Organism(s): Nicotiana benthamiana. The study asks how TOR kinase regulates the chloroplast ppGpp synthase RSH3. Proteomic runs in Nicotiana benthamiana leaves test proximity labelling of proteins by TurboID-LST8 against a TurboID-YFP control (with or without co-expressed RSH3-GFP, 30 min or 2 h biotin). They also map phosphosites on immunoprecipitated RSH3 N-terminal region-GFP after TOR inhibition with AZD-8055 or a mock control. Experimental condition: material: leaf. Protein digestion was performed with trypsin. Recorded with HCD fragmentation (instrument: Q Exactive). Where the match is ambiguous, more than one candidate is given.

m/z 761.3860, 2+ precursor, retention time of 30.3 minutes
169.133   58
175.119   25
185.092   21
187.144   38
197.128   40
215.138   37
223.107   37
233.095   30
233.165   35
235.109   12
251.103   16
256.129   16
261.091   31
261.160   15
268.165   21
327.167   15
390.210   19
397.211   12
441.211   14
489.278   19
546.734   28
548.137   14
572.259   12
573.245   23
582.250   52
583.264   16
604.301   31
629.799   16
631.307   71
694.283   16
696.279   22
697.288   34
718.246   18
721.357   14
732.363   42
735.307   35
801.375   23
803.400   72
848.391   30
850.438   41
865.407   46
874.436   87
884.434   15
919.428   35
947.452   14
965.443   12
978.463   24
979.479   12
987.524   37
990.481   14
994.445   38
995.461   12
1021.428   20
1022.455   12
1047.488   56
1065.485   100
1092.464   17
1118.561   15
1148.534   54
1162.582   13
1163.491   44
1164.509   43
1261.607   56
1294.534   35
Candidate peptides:
#1 FLPVAEGSGMGSLEK - fairly high
Modifications: none; Chemical formula: C67H108N16O22S; Precursor mass error: +1.9 ppm; Explained intensity: 20%; Measured neutral mass: 1520.757 Da; Residues the ladder does not order: F1-L2, P3-V4, G7-S8, G9-K15
Assignments: 1065.485 [y11], 631.307 [y13++], 1261.607 [y13], 865.407 [y9], 994.445 [y10], 233.165 [a2], 268.165 [int PVA], 261.160 [b2], 721.357 [y7]
Probably mixed in: ADRDESSPYAAMLAAQDVSQR, 3+, precursor 761.02. Ions: 175.119 [y1], 390.210 [y3], 489.278 [y4], 604.301 [y5], 732.363 [y6], 803.400 [y7], 874.436 [y8], 987.524 [y9], 1092.464 [b10], 1118.561 [y10], 1163.491 [b11], 1294.534 [b12]